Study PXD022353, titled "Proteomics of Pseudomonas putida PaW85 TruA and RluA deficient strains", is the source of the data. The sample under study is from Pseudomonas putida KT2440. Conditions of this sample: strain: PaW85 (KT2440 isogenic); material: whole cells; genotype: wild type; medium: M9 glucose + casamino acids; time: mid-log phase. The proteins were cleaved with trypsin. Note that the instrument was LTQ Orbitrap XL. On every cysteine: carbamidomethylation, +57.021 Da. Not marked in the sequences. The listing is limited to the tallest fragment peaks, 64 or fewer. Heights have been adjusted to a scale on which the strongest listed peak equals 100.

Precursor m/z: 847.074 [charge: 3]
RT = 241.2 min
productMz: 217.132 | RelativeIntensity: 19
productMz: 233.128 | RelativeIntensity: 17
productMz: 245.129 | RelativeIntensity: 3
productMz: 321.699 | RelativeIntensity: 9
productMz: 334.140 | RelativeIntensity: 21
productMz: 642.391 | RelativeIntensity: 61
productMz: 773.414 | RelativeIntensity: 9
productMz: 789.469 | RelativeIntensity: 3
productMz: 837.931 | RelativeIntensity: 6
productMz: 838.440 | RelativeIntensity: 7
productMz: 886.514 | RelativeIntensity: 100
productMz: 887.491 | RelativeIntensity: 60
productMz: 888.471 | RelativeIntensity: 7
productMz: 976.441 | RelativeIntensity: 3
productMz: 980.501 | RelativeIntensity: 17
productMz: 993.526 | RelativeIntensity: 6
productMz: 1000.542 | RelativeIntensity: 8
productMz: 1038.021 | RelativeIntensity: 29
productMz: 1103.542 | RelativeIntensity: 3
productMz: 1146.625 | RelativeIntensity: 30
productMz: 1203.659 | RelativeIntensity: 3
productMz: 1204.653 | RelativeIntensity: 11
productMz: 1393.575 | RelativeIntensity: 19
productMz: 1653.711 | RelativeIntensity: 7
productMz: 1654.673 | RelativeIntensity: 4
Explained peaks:
642.39: y6
321.70: y6^2
789.47: y7
886.51: y8
1146.63: y10
773.41: y13^2
837.93: y14^2
980.50: y16^2
1038.02: y17^2
1103.54: y18^2
334.14: b3
1393.58: b11
1653.71: b13
217.13: internal PF-28
245.13: internal PF
838.44: y14^2 13C
Matches:
1) ADFMDWVERNEPYPFPAVSIR [90%]
Intensity explained: 74%
Bond coverage: 9 of 20
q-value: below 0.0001
From protein: Gluconate 2-dehydrogenase gamma subunit (PP_3384, Q88HH4)
Location: 222-242
Organism: Pseudomonas putida
Order taken from the database: A1-F3, W6-V7, R9-E11, P12-Y13, P16-R21